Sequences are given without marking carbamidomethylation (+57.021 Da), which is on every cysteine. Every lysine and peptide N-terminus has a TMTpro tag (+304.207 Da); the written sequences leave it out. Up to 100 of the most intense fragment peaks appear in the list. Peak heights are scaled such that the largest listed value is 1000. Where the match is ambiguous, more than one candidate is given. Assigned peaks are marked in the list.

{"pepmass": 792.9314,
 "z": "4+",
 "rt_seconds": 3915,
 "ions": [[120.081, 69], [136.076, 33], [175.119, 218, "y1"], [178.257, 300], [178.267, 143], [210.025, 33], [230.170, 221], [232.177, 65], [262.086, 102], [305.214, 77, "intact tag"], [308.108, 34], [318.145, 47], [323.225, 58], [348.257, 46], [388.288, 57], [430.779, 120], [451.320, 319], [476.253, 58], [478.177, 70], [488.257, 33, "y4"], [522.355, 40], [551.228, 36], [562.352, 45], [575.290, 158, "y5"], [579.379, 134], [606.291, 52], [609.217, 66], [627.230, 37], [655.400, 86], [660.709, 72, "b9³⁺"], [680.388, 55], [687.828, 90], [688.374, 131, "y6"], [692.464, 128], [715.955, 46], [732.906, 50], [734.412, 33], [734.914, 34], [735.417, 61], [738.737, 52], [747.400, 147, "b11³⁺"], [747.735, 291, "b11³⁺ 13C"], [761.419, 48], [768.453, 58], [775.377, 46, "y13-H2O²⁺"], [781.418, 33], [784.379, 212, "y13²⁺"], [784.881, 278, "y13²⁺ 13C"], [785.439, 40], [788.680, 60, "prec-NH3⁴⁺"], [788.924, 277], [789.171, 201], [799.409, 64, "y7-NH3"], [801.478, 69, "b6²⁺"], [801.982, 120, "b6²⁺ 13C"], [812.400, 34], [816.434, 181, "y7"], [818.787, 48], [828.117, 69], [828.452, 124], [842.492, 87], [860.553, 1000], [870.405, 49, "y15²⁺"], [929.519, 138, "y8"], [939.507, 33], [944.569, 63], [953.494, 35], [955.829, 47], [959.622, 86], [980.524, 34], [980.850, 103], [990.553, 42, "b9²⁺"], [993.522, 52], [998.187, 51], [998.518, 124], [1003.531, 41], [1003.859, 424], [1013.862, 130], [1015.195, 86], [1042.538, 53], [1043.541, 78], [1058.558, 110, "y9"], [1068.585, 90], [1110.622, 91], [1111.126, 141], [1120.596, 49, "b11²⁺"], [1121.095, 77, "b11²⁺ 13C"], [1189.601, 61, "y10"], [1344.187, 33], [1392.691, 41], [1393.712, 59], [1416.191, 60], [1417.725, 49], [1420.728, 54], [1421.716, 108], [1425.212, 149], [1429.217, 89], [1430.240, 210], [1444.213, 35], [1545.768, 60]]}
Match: KKMEGDLNEMEIQLSQANR plus a sodium ion in place of a proton (+21.982 Da), site not determined
Confidence: good, 90%
Neutral mass: 3167.696 Da

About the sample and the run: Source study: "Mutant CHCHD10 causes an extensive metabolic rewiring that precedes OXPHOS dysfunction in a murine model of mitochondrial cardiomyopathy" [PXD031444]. Taxon: Mus musculus. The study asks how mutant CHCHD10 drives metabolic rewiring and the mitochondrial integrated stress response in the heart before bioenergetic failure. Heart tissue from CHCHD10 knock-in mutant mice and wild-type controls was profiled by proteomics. Sample details: material: heart. The proteins underwent trypsin digestion. Instrument: Orbitrap Fusion Lumos (fragmentation by HCD).